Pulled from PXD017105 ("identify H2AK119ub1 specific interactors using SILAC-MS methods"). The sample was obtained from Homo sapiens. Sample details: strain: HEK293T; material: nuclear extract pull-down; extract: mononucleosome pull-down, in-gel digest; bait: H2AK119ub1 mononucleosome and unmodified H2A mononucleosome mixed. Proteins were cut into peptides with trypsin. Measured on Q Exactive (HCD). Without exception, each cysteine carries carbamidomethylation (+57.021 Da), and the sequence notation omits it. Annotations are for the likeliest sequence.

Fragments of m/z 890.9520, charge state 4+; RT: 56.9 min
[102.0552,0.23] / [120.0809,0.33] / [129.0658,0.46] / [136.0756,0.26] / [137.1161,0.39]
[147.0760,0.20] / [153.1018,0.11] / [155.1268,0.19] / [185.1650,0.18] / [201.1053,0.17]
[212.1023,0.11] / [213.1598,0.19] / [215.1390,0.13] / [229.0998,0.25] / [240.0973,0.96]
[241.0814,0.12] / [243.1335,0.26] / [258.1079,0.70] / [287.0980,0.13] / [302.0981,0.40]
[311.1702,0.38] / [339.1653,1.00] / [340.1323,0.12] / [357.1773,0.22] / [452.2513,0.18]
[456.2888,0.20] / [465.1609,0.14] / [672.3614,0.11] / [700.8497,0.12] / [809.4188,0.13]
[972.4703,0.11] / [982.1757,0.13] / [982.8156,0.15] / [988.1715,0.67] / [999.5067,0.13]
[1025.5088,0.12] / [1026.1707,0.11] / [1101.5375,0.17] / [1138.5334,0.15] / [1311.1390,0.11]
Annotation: a1+ at 102.0552; Imm-Y at 136.0756; y1-H2O+ at 137.1161; y1+ at 155.1268; int VL-CO at 185.1650; int PM-CO at 201.1053; int VL at 213.1598; int LE-CO at 215.1390; int PM at 229.0998; b2-H2O+ at 240.0973; b2-NH3+ at 241.0814; int LE at 243.1335; b2+ at 258.1079; b3-H2O+ at 339.1653; b3+ at 357.1773; b4-H2O+ at 452.2513; y4+ at 456.2888; y6+ at 672.3614; y11++ at 700.8497; y7+ at 809.4188; y8+ at 972.4703; y26+++ at 988.1715; y9+ at 1101.5375; y23++ at 1311.1390
Likeliest peptide: EQVLEPMLNGTDK[Label:13C(6)15N(2)]TPALISDYK[Label:13C(6)15N(2)]EYHTDTTVK[Label:13C(6)15N(2)] (confidence 90%)
Modifications: a heavy SILAC label on K13, a heavy SILAC label on K22 and a heavy SILAC label on K31
Precursor mass error: -0.8 ppm
Explained intensity: 69%
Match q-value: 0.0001
Measured neutral mass: 3559.779 Da
Order not fixed by the main ion series: E1-Q2, L4-E5, P6-L8, N9-D20, Y21-K22, T26-D27, T28-V30